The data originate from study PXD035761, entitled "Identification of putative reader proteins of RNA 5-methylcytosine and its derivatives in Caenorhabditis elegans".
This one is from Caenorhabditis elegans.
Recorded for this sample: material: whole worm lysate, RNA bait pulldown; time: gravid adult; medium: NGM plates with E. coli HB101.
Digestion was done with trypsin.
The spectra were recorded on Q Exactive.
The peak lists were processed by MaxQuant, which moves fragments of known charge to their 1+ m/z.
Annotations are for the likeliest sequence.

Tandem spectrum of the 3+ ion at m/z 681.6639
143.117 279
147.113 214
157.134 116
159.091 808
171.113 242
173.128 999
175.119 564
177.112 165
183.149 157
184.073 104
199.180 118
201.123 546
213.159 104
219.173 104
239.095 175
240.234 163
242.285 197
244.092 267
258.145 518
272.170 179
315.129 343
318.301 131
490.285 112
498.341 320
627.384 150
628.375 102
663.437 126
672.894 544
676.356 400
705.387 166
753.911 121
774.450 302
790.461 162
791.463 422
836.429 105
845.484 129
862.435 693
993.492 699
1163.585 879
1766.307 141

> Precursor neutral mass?
(m/z − 1.00728) × 3 = 2041.970 Da.

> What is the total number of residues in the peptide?
17 residues.

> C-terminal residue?
Arginine [R].

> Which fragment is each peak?
159.09 → imm. W
175.12 → y1
244.09 → b2
272.17 → y2
315.13 → b3
498.34 → y4
627.38 → y5
774.45 → y6
845.48 → y7

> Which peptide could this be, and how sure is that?
DQAFWMAYGQAFEIIPR, probability 99%

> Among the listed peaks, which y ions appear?
y1, y2, y4, y5, y6 and y7.

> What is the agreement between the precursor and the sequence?
The m/z should be 681.6646 in theory, so the error is -1.1 ppm.

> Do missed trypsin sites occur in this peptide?
No missed cleavages.

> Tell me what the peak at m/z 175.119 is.
m/z 175.119: y1, the last residue (R), charge 1+.